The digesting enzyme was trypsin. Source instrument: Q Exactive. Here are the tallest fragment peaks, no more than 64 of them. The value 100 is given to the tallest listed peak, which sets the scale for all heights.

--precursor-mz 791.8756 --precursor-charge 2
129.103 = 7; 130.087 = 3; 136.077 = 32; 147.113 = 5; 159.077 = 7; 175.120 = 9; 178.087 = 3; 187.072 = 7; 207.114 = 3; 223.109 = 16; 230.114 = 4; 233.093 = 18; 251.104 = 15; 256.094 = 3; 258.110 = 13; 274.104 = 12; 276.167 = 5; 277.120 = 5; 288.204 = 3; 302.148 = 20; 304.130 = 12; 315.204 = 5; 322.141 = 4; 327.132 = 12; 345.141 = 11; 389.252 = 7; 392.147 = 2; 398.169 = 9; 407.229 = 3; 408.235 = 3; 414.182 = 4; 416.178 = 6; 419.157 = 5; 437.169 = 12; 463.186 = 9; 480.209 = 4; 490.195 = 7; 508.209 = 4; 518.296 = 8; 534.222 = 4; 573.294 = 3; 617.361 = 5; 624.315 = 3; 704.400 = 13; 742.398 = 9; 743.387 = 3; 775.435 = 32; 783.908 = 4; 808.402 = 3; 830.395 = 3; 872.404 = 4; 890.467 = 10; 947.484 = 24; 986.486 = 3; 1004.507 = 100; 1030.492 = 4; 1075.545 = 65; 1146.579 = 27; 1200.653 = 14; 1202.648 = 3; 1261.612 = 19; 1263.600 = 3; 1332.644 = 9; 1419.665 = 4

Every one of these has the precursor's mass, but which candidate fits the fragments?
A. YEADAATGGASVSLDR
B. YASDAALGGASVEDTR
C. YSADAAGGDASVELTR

It's C: YSADAAGGDASVELTR.

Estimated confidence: confident, 99%
Identified fragments: Y immonium = 136.077; int(SA) = 159.077; y1 = 175.120; int(AD) = 187.072; a2 = 223.109; b2-H2O = 233.093; b2 = 251.104; int(SAD-H2O) = 256.094; int(ADA) = 258.110; int(SAD) = 274.104; y2 = 276.167; b3-H2O = 304.130; b3 = 322.141; int(SADA) = 345.141; y3 = 389.252; b4-H2O = 419.157; b4 = 437.169; a5 = 480.209; b5-H2O = 490.195; b5 = 508.209; y4 = 518.296; y5 = 617.361; y6 = 704.400; y7 = 775.435; y8 = 890.467; y9 = 947.484; y10-H2O = 986.486; y10 = 1004.507; y11 = 1075.545; y12 = 1146.579; y13 = 1261.612; y14 = 1332.644; y15 = 1419.665